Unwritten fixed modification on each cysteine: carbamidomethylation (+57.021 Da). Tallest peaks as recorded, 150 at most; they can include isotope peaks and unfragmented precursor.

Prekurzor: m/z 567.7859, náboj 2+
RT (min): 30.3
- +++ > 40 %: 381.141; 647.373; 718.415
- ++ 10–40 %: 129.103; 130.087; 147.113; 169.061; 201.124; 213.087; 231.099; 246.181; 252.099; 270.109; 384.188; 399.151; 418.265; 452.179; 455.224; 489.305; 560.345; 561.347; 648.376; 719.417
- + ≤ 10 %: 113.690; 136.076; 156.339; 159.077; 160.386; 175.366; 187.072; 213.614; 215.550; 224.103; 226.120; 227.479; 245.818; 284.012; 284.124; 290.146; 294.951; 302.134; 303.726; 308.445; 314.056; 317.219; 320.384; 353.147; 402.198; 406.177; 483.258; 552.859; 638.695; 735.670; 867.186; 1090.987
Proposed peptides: {"EGTEASAATAVK": 0.99}
PTMs: none
Theoretical neutral mass: 1133.5564 Da
Precursor error: +0.7 ppm
Matched intensity: 57%
Backbone bonds with an ion: 9 of 11
Protein: Alpha-1-antichymotrypsin (SERPINA3, P01011)
Position in protein: 368-379
Organism: Homo sapiens
Observed mass: 1133.557 Da
Assigned peaks:
- y1-H2O, 129.103
- y1-NH3, 130.087
- y1, 147.113
- a2, 159.077
- b2-H2O, 169.061
- b2, 187.072
- int TE-H2O, 213.087
- int TE, 231.099
- y2, 246.181
- b3-H2O, 270.109
- int TEA-H2O, 284.124
- int TEA, 302.134
- y3, 317.219
- b4-H2O, 399.151
- y4, 418.265
- y5, 489.305
- y6, 560.345
- y6 isotope, 561.347
- y7, 647.373
- y7 isotope, 648.376
- y8, 718.415
- y8 isotope, 719.417

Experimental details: Origin (species): Homo sapiens. Method used for fragmentation: HCD.